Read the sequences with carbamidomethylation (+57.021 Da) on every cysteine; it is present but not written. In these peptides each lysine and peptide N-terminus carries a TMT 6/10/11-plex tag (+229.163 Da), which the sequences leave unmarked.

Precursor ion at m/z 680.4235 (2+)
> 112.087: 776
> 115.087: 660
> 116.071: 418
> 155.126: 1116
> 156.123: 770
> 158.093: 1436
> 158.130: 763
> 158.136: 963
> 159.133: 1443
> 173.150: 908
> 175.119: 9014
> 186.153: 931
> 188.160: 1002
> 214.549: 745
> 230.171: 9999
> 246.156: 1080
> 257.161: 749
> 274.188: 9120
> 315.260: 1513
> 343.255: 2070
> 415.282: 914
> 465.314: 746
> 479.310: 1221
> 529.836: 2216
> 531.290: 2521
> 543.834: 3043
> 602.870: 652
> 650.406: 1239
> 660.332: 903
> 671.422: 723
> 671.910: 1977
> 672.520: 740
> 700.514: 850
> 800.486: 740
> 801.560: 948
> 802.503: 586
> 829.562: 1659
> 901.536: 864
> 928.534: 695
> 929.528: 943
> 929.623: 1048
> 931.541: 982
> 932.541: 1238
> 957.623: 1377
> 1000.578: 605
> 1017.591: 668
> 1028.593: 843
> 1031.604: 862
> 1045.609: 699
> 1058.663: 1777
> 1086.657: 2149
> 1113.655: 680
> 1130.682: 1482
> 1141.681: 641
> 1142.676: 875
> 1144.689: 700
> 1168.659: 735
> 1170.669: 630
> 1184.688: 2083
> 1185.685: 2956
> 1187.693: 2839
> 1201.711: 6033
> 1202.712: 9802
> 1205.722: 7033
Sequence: LKEQEVR, probability 99%
Monoisotopic mass: 1358.8287 Da
Precursor mass error: +2.7 ppm
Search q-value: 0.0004
From protein: NADH dehydrogenase [ubiquinone] 1 beta subcomplex subunit 5, mitochondrial (Ndufb5, Q9CQH3)
Organism: Mus musculus
Precursor neutral mass: 1358.832 Da
Peak identities: 112.087 immonium R-17; 158.093 y1-17; 175.119 y1; 230.171 cleaved tag; 257.161 y2-17; 274.188 y2; 315.260 a1; 343.255 b1; 479.310 b4(2+); 531.290 y4; 543.834 b5(2+); 660.332 y5; 671.422 parent-18(2+); 671.910 parent-17(2+); 672.520 a2; 700.514 b2; 801.560 a3; 829.562 b3; 929.623 a4; 957.623 b4; 1017.591 y6; 1058.663 a5; 1086.657 b5

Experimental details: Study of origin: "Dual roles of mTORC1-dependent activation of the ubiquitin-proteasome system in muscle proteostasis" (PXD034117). Origin (species): Mus musculus. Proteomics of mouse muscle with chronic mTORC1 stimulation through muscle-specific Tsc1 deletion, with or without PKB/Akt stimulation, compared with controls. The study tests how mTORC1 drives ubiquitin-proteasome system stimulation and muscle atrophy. The sample: material: skeletal muscle. The protease used was trypsin. Instrument: Q Exactive HF.